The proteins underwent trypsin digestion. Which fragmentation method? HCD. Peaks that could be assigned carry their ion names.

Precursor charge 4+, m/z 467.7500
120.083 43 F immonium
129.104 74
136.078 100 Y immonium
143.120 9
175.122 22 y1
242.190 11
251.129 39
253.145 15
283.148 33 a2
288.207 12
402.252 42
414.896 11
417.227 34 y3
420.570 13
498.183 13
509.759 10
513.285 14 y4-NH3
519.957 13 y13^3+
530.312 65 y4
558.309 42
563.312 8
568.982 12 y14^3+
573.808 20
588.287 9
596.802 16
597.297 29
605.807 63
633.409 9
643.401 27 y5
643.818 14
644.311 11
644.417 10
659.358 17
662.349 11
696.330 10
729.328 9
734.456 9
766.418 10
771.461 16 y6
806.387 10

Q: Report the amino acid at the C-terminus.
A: The residue is arginine (R).

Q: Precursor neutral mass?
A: From (m/z − 1.00728) × 4 we get 1866.971 Da.

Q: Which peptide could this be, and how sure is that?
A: YFANKETDKQILQNR
Match confidence: 0.99
Close rivals: n/a

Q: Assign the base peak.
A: The peak at m/z 136.078 is Y immonium: the immonium ion of tyrosine.

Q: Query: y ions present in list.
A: y1, y3, y4, y5, y6, y13 and y14.